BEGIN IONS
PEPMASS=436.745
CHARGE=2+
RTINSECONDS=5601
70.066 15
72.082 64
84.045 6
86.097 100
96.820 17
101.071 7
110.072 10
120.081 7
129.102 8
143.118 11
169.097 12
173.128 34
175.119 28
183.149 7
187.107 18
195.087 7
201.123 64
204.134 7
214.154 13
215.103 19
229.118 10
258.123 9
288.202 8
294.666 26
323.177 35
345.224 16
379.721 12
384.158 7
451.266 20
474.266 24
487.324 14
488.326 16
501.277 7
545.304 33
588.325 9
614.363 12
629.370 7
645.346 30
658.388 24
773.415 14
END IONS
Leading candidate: VDLAEAVR
Confidence: 99%
Runners-up: none found
Modified residues: none
Molecular formula: C37H65N11O13
Theoretical neutral mass: 871.4763 Da
Intensity explained: 53%
Cleavages seen: 6 of 7
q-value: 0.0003
Neutral mass: 871.475 Da
Marked peaks: 86.097: imm(L/I), 201.123: int. DL-CO, 72.082: imm(V), 545.304: y5, 175.119: y1, 658.388: y6, 474.266: y4, 215.103: b2, 187.107: a2, 345.224: y3, 773.415: y7, 229.118: int. DL, 84.045: imm(E-H2O)

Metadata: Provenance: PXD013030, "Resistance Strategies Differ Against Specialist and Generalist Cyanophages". Sample conditions: organism: Synechococcus; treatment: uninfected. The protein sample was treated with trypsin for digestion. Which instrument and fragmentation? Q Exactive and HCD.